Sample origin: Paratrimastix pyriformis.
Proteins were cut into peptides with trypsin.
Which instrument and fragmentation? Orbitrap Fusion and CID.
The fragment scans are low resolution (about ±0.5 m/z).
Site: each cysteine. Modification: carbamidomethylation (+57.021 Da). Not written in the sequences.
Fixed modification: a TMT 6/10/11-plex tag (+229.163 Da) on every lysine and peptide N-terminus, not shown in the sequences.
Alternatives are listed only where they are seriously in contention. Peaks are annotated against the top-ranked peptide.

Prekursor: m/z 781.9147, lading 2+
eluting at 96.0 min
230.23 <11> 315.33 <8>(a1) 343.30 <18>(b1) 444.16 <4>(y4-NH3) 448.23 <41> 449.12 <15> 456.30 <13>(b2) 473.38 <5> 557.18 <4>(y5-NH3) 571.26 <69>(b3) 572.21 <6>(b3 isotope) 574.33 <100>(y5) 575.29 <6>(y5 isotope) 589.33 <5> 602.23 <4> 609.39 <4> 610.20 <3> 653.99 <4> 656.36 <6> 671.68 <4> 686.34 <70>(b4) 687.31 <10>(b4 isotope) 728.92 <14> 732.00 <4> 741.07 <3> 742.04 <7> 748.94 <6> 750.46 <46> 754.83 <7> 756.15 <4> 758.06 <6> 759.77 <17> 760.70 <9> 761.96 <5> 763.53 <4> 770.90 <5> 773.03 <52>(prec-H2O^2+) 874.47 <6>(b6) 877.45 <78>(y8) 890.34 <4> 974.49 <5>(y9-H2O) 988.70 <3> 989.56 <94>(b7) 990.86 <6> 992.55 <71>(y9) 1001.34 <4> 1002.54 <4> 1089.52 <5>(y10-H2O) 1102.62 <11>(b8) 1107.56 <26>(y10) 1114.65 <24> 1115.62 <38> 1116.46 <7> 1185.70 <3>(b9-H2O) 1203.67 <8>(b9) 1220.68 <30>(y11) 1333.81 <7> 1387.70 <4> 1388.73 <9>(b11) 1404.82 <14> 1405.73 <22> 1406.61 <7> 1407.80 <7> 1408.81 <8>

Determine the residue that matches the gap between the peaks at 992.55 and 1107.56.
The observed gap, 115.01, agrees with the residue mass of aspartate (D), 115.03.

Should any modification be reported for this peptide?
No.

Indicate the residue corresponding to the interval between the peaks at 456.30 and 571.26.
Gap: 114.96 | Match: aspartate (D) | Residue mass: 115.03

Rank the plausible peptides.
#1 LLDDSTDLTGQR (99%)